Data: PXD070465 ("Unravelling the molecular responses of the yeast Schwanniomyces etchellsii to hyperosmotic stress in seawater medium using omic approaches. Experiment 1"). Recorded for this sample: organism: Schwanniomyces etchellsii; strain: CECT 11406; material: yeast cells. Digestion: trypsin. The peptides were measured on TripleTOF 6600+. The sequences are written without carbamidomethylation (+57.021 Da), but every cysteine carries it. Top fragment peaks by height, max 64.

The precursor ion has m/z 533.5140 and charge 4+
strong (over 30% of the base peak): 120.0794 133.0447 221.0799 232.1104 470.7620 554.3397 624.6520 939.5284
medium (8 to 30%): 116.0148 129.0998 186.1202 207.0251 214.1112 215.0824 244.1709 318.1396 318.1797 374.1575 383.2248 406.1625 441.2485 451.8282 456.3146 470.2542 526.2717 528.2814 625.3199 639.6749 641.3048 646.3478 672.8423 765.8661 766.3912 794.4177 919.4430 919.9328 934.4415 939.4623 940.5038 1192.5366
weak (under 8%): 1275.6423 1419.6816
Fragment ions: 441.2485 y3 +FFK, 554.3397 y4 +I, 939.5284 y7 +PCK, 470.2542 y7++, 672.8423 y10++ +EFE, 765.8661 y12++ +GE, 624.6520 y15+++ +NVK, 374.1575 b3 +CVN, 1192.5366 b10, 919.4430 b15++, 526.2717 y8-NH3++, 641.3048 b6-NH3, 133.0447 a1, 232.1104 a2, 406.1625 internal EEF, 120.0794 imm F
Candidate peptides:
1) CVNVKGEEFEPCKIFFK	90%
Modifications: only the fixed ones | Theoretical neutral mass: 2130.0278 Da | Error: -0.4 ppm | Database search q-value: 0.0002 | Order taken from the database: C1-V2, V4-K5, G6-E7, E8-E10, P11-K13, F16-K17